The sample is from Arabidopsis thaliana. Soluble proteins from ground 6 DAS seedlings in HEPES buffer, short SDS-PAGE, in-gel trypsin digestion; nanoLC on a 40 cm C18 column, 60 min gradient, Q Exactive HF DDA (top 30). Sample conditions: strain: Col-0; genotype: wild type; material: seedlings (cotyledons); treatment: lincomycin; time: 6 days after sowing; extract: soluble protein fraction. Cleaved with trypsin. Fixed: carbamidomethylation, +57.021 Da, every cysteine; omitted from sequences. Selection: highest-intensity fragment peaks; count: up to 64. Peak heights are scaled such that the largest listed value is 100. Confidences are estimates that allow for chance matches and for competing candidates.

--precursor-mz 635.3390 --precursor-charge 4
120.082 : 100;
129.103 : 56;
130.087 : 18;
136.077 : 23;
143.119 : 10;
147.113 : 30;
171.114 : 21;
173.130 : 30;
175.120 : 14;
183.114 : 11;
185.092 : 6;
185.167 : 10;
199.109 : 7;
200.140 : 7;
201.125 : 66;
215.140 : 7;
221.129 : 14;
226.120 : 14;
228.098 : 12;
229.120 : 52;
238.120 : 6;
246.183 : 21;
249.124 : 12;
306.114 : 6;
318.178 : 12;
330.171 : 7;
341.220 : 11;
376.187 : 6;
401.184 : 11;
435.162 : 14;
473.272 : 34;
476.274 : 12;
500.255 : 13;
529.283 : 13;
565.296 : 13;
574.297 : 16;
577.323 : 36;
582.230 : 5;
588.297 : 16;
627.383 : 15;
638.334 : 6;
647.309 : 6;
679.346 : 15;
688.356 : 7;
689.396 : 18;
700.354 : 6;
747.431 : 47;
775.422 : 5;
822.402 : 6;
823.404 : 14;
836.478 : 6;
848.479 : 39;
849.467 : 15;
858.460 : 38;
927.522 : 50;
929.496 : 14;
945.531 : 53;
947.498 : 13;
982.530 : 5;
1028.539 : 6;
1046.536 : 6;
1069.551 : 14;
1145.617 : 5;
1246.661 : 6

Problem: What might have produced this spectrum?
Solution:
#1 VETGM(+15.99)IKPGM(+15.99)VVTFAPTGLTTEVK [0.99]

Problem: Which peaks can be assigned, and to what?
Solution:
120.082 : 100 F immonium;
129.103 : 56 y1-H2O;
130.087 : 18 y1-NH3;
136.077 : 23 ?;
143.119 : 10 int(GL-CO);
147.113 : 30 y1;
171.114 : 21 int(GL);
173.130 : 30 ?;
175.120 : 14 ?;
183.114 : 11 ?;
185.092 : 6 ?;
185.167 : 10 ?;
199.109 : 7 int(PT);
200.140 : 7 ?;
201.125 : 66 a2;
215.140 : 7 int(LT);
221.129 : 14 int(TF-CO);
226.120 : 14 ?;
228.098 : 12 ?;
229.120 : 52 b2;
238.120 : 6 ?;
246.183 : 21 y2;
249.124 : 12 int(TF);
306.114 : 6 int(TGM(+15.99));
318.178 : 12 ?;
330.171 : 7 b3;
341.220 : 11 ?;
376.187 : 6 ?;
401.184 : 11 ?;
435.162 : 14 ?;
473.272 : 34 y9++;
476.274 : 12 y4;
500.255 : 13 int(PGM(+15.99)VV);
529.283 : 13 ?;
565.296 : 13 ?;
574.297 : 16 ?;
577.323 : 36 y5;
582.230 : 5 ?;
588.297 : 16 b11++;
627.383 : 15 ?;
638.334 : 6 ?;
647.309 : 6 b6;
679.346 : 15 b13-H2O++;
688.356 : 7 b13++;
689.396 : 18 ?;
700.354 : 6 ?;
747.431 : 47 y7;
775.422 : 5 ?;
822.402 : 6 ?;
823.404 : 14 ?;
836.478 : 6 ?;
848.479 : 39 y8;
849.467 : 15 ?;
858.460 : 38 ?;
927.522 : 50 y9-H2O;
929.496 : 14 ?;
945.531 : 53 y9;
947.498 : 13 ?;
982.530 : 5 ?;
1028.539 : 6 ?;
1046.536 : 6 ?;
1069.551 : 14 ?;
1145.617 : 5 ?;
1246.661 : 6 ?

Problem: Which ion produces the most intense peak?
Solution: The signal at m/z 120.082 corresponds to F immonium, namely the immonium ion of phenylalanine.